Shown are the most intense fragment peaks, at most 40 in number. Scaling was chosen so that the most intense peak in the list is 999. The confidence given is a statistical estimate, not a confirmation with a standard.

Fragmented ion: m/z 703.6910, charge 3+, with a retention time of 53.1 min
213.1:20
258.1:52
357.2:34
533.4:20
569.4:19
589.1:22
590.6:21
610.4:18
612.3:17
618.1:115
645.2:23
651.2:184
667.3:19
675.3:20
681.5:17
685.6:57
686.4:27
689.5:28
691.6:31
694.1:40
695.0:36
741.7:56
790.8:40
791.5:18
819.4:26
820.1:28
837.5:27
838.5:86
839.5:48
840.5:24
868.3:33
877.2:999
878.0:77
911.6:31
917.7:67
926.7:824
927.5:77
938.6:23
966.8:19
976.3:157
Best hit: SAVVN[+0.9840]GVDELHGAAVNATDLR 0.80
Observed mass: 2108.051 Da
Peak identities:
213.1:20 "n/a"
258.1:52 "b(3)"
357.2:34 "b(4)"
533.4:20 "n/a"
569.4:19 "n/a"
589.1:22 "n/a"
590.6:21 "b(12)^2+"
610.4:18 "n/a"
612.3:17 "n/a"
618.1:115 "y(18)^3+"
645.2:23 "n/a"
651.2:184 "y(19)^3+"
667.3:19 "n/a"
675.3:20 "n/a"
681.5:17 "n/a"
685.6:57 "n/a"
686.4:27 "n/a"
689.5:28 "y(6)"
691.6:31 "n/a"
694.1:40 "n/a"
695.0:36 "n/a"
741.7:56 "y(14)^2+"
790.8:40 "n/a"
791.5:18 "n/a"
819.4:26 "y(16)^2+"
820.1:28 "n/a"
837.5:27 "n/a"
838.5:86 "n/a"
839.5:48 "n/a"
840.5:24 "n/a"
868.3:33 "n/a"
877.2:999 "y(17)^2+"
878.0:77 "n/a"
911.6:31 "b(19)^2+"
917.7:67 "n/a"
926.7:824 "y(18)^2+"
927.5:77 "n/a"
938.6:23 "n/a"
966.8:19 "n/a"
976.3:157 "y(19)^2+"

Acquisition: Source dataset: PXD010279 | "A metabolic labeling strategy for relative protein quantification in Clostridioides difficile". The sample comes from Clostridioides difficile 630. Recorded for this sample: strain: 630Δerm; material: cells; extract: cytosolic protein fraction; medium: brain heart infusion (BHI) complex medium; time: late exponential phase; internal standard: 15N-labelled cells grown on 15N-CDCM. Protease for the digest: trypsin. Fragmentation was carried out by CID, with LTQ Orbitrap Velos as the instrument. MS2 resolution: low (0.5 m/z tolerance).